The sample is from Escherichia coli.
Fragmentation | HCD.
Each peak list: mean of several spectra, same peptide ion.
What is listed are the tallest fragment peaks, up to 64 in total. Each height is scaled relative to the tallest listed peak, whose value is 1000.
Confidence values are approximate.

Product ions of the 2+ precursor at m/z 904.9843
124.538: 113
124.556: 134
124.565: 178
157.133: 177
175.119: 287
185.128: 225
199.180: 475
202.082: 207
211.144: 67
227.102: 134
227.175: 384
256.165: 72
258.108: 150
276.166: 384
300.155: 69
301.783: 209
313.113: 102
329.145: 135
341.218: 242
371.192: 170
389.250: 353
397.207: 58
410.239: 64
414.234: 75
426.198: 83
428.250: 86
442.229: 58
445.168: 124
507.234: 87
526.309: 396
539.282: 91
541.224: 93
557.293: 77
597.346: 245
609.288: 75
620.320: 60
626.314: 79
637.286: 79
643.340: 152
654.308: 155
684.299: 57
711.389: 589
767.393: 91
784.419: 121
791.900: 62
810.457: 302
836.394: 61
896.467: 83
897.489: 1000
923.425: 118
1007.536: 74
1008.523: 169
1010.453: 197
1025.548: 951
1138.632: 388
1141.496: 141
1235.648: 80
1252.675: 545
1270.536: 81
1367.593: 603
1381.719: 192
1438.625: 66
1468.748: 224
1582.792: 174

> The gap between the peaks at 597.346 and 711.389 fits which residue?
Difference 114.043, in line with asparagine (N) (residue mass 114.043).

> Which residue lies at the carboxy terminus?
That is arginine (R).

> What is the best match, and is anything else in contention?
LLNSENLQSVNAHLTR - 99%

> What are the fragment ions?
897.489: y8, 1025.548: y9, 711.389: y6, 1252.675: y11, 199.180: a2, 526.309: y4, 1138.632: y10, 276.166: y2, 227.175: b2, 389.250: y3, 810.457: y7, 175.119: y1, 597.346: y5, 341.218: b3, 1468.748: y13, 202.082: int(NS), 1381.719: y12, 1582.792: y14, 1008.523: y9-NH3, 654.308: b6-NH3, 445.168: int(NSEN), 784.419: b7, 539.282: b5-H2O, 428.250: b4, 896.467: precursor-NH3++, 1235.648: y11-NH3, 557.293: b5, 1007.536: y9-H2O, 410.239: b4-H2O, 791.900: y14++

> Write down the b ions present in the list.
b2, b3, b4, b5 and b7.